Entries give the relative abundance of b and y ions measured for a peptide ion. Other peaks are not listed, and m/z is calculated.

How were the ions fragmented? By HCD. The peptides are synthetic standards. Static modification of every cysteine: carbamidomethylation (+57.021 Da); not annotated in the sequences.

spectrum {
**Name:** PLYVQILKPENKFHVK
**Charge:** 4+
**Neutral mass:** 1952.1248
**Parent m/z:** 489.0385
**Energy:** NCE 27
Peak m/z  relative abundance [%]  assignment
147.113  38.7  y1+
211.144  47.4  b2+
246.181  16.0  y2+
265.658  15.2  y4++
301.168  13.8  y7+++
374.207  33.2  b3+
383.240  9.2  y3+
386.727  46.4  y6++
473.276  31.6  b4+
499.775  67.0  y8++
527.315  16.2  y13+++
530.309  30.1  y4+
563.822  46.8  y9++
569.991  12.6  b14+++
581.670  76.1  y14+++
591.350  12.2  b10++
601.334  54.8  b5+
603.014  11.7  b15+++
619.365  42.2  y15+++
620.364  63.1  y10++
676.906  68.2  y11++
714.419  34.0  b6+
740.935  100.0  y12++
790.470  36.3  y13++
998.542  24.1  y8+
}

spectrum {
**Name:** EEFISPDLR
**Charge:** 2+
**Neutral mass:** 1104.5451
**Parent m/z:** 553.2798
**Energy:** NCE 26
Peak m/z  relative abundance [%]  assignment
175.119  1.6  y1+
250.645  1.8  y4++
259.092  24.9  b2+
288.203  22.9  y2+
294.161  1.6  y5++
350.703  1.1  y6++
403.230  1.8  y3+
406.161  13.3  b3+
424.237  3.2  y7++
500.283  35.6  y4+
519.245  1.5  b4+
587.315  100.0  y5+
606.277  0.9  b5+
700.399  30.3  y6+
818.357  0.2  b7+
847.467  29.1  y7+
976.510  0.7  y8+
}

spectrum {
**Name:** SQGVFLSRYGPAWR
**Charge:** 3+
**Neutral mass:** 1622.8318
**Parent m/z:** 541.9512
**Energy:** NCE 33
Peak m/z  relative abundance [%]  assignment
175.119  4.8  y1+
216.098  14.6  b2+
265.148  0.4  y4++
273.119  7.0  b3+
361.198  0.5  y2+
372.188  0.7  b4+
432.235  0.4  y3+
453.241  1.0  y7++
496.757  7.3  y8++
519.256  0.3  b5+
529.288  1.9  y4+
553.299  9.9  y9++
586.310  2.6  y5+
626.833  38.9  y10++
632.328  0.2  b12++
676.367  10.0  y11++
704.878  100.0  y12++
725.367  0.1  b13++
749.373  2.7  y6+
768.907  1.1  y13++
992.506  0.1  y8+
1192.611  0.1  b11+
1252.659  0.4  y10+
}